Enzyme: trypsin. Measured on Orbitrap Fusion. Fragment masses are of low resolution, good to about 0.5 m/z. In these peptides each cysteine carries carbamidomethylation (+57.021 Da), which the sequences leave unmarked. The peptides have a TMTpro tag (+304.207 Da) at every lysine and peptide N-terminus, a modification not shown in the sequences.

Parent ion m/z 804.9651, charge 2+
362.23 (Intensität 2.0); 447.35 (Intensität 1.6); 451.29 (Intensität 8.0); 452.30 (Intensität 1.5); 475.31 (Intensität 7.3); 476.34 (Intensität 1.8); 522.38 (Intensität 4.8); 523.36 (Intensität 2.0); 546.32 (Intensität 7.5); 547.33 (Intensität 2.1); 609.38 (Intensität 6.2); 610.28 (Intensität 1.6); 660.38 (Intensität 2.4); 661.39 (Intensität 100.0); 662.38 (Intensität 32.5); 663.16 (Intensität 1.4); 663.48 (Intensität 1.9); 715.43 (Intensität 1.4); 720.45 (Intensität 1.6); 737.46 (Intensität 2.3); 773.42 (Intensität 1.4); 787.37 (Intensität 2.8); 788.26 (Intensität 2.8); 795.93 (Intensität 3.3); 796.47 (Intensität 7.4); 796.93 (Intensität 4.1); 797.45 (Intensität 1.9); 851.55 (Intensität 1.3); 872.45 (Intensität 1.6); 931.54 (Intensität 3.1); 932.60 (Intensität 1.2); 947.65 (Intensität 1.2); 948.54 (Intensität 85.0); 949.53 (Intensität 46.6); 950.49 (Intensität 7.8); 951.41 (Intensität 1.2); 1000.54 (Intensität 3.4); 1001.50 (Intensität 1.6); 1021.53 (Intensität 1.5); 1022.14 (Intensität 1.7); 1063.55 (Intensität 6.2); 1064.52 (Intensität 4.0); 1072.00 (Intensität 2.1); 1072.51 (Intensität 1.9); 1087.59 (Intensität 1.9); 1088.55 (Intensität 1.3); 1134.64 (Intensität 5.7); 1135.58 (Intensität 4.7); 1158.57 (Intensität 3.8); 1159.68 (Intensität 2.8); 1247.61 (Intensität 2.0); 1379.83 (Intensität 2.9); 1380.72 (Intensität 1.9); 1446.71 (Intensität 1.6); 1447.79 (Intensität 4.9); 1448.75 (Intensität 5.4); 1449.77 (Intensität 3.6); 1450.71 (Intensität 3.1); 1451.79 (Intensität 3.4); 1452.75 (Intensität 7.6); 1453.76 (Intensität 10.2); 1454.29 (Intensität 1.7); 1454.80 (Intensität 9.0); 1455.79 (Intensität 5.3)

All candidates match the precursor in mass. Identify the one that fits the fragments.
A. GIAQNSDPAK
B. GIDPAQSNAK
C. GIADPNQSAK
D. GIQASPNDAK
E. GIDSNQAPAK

C, which is GIADPNQSAK. Series b and y, matched ions: 11 for A, 9 for B, 17 for C, 8 for D and 9 for E.

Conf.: 0.99
Labelled peaks: 362.23 b1 | 451.29 y1 | 452.30 y1 iso1 | 475.31 b2 | 476.34 b2 iso1 | 522.38 y2 | 523.36 y2 iso1 | 546.32 b3 | 547.33 b3 iso1 | 609.38 y3 | 610.28 y3 iso1 | 661.39 b4 | 662.38 b4 iso1 | 737.46 y4 | 795.93 p-H2O++ | 872.45 b6 | 931.54 y6-NH3 | 932.60 y6-NH3 iso1 | 948.54 y6 | 949.53 y6 iso1 | 1000.54 b7 | 1001.50 b7 iso1 | 1063.55 y7 | 1064.52 y7 iso1 | 1087.59 b8 | 1088.55 b8 iso1 | 1134.64 y8 | 1135.58 y8 iso1 | 1158.57 b9 | 1159.68 b9 iso1